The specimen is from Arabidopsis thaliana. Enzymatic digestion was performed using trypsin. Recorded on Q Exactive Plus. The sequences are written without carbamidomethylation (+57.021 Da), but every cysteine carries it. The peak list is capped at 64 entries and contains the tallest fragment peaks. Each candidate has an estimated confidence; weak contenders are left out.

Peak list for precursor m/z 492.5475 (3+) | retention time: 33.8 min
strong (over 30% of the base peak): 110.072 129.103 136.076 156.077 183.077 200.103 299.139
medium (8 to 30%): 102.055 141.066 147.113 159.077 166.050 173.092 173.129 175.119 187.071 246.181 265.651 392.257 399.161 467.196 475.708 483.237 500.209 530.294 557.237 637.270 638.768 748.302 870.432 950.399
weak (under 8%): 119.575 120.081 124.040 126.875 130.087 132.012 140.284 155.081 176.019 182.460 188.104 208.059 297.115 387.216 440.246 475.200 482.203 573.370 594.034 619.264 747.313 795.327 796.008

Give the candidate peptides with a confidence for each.
AQYYGQQHTGGEH
Estimated probability: 99%

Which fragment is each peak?
156.077 is y1, 399.161 is y4, 500.209 is y5, 637.270 is y6, 950.399 is y9, 475.708 is y9^2, 557.237 is y10^2, 638.768 is y11^2, 200.103 is b2, 482.203 is y5-H2O, 619.264 is y6-H2O, 747.313 is y7-H2O, 748.302 is y7-NH3, 467.196 is y9-NH3^2, 183.077 is b2-NH3, 141.066 is int(TG-H2O), 159.077 is int(TG), 187.071 is int(GE), 102.055 is imm E, 110.072 is imm H, 136.076 is imm Y